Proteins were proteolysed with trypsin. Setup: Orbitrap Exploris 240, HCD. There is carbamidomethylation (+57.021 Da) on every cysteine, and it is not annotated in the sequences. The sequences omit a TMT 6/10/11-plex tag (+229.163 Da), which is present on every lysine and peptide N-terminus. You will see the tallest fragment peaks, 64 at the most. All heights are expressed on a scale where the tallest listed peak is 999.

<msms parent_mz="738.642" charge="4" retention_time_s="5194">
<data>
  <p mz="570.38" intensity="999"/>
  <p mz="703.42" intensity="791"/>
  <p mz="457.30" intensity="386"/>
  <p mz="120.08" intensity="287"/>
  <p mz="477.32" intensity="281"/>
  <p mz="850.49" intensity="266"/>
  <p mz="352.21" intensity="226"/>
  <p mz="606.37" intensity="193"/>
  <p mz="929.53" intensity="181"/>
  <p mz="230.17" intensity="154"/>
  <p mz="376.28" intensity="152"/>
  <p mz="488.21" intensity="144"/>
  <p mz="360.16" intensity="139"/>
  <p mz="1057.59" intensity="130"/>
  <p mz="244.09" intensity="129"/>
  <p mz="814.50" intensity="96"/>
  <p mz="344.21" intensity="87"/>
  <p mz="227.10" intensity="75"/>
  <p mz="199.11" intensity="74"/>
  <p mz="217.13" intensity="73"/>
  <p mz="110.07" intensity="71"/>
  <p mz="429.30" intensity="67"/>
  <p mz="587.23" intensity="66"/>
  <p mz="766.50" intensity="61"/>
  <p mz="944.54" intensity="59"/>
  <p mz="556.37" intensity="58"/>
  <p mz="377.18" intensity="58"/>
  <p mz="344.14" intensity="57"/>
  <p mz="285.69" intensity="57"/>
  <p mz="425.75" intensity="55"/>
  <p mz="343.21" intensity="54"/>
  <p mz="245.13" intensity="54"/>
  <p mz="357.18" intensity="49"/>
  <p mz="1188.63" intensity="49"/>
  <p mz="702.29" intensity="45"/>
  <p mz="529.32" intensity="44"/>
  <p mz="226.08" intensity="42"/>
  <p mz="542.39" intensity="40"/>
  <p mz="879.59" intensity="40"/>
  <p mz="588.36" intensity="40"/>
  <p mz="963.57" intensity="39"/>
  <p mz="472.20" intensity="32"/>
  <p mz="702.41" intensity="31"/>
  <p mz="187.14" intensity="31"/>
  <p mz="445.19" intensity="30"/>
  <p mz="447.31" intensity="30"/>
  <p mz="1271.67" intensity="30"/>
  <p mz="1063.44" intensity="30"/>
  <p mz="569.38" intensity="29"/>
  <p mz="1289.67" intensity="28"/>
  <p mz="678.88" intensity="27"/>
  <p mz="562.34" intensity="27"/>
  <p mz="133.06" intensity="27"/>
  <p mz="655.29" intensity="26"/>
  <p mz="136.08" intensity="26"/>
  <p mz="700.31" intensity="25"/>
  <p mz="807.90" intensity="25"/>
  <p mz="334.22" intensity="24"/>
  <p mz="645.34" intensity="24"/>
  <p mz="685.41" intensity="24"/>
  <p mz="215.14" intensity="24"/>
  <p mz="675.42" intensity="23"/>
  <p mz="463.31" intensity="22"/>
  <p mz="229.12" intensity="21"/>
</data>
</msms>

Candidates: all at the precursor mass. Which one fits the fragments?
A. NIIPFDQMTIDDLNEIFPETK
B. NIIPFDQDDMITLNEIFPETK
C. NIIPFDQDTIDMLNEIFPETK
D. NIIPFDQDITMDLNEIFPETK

A fits best. b and y ion matches: 16 for A, 14 for B, 14 for C and 14 for D.

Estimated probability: 99%
Peak labels: 120.08 -> immonium F; 187.14 -> internal TI-CO; 199.11 -> internal PE-CO; 215.14 -> internal TI; 217.13 -> internal PF-CO; 227.10 -> internal PE; 229.12 -> internal ID; 230.17 -> cleaved tag; 244.09 -> internal DQ; 245.13 -> internal PF; 343.21 -> y(4)-H2O++; 344.14 -> internal IDD; 344.21 -> b(1); 352.21 -> y(4)++; 357.18 -> internal LNE; 360.16 -> internal PFD; 376.28 -> y(1); 425.75 -> y(5)++; 429.30 -> a(2); 445.19 -> internal TIDD; 457.30 -> b(2); 472.20 -> internal DLNE; 477.32 -> y(2); 488.21 -> internal PFDQ; 542.39 -> a(3); 570.38 -> b(3); 588.36 -> y(3)-H2O; 606.37 -> y(3); 685.41 -> y(4)-H2O; 703.42 -> y(4); 814.50 -> b(5); 850.49 -> y(5); 929.53 -> b(6); 963.57 -> y(6); 1057.59 -> b(7); 1188.63 -> b(8); 1271.67 -> b(9)-H2O; 1289.67 -> b(9)